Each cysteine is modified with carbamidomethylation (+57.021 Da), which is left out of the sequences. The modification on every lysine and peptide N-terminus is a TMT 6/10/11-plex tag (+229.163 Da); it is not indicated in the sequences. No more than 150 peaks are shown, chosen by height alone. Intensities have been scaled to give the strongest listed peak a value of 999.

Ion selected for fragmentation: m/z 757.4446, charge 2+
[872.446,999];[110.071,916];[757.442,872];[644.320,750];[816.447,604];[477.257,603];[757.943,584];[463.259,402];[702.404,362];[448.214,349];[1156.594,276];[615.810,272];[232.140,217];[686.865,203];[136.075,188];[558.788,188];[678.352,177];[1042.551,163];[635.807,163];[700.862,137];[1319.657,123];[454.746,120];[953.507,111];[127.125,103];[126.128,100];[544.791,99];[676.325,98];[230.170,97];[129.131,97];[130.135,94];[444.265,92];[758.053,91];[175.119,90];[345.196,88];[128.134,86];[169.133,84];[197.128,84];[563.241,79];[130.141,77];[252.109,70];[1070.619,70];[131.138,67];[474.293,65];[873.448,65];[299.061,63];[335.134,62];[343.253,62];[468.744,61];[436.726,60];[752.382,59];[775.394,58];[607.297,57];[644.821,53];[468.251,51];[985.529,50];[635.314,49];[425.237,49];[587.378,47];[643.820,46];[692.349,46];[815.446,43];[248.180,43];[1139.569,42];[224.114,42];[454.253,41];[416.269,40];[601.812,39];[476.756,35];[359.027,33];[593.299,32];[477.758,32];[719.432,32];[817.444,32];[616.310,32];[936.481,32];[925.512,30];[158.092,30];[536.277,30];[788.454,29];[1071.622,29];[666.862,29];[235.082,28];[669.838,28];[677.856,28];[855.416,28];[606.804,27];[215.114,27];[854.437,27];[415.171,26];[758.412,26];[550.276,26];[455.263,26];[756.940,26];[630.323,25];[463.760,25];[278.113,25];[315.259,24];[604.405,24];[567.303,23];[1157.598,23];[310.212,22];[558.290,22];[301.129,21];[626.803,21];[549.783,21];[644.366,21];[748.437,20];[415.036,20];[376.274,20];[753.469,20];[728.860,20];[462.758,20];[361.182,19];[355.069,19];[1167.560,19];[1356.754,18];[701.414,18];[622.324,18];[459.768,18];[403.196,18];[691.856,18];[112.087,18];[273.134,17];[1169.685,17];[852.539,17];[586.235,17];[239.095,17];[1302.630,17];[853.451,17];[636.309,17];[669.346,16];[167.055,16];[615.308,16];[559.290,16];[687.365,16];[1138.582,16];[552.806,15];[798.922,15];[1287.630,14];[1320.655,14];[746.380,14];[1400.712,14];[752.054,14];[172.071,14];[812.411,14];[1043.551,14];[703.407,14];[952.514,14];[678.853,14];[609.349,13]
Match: DVPIVVLSTEGR
Confidence: high
PTMs: only the fixed ones
Precursor error: +2.1 ppm
Cleavages seen: 7 of 11
Organism: Oceanidesulfovibrio marinus
Order not shown by the fragments: P3-V5, L7-T9
Ion assignments: R-NH3 immonium at 112.09 | reporter ion at 126.13 | reporter ion at 127.13 | reporter ion at 128.13 | reporter ion at 129.13 | reporter ion at 130.14 | reporter ion at 130.14 | reporter ion at 131.14 | y_1-NH3 at 158.09 | y_1 at 175.12 | y_2-NH3 at 215.11 | intact tag at 230.17 | y_2 at 232.14 | b_1 at 345.20 | y_3 at 361.18 | a_2 at 416.27 | b_2 at 444.27 | prec-H2O++ at 748.44 | b_5 at 753.47 | prec++ at 757.44 | prec++ 13C at 757.94 | b_6 at 852.54 | y_10 at 1070.62 | y_10 13C at 1071.62 | y_11 at 1169.69
Probable co-eluting peptide: LMLDNHYNGLPVIDSEGR, charge 3, m/z 758.06; its peaks: y_4 at 448.21 | b_2 at 474.29 | y_5 at 563.24 | b_3 at 587.38 | y_6 at 676.33 | b_4 at 702.40 | y_7 at 775.39 | b_5 at 816.45 | y_8 at 872.45 | b_6 at 953.51 | y_9 at 985.53 | y_10 at 1042.55 | y_11 at 1156.59 | b_9 at 1287.63 | y_12 at 1319.66 | b_10 at 1400.71

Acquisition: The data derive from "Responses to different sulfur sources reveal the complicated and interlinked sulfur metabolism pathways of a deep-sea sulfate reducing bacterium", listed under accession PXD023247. Species: Oceanidesulfovibrio marinus. Experimental condition: run type: fraction series; strain: CS1; material: cells. Proteins were cut into peptides with trypsin. The mass spectrometer used was Q Exactive Plus, with HCD as the fragmentation method.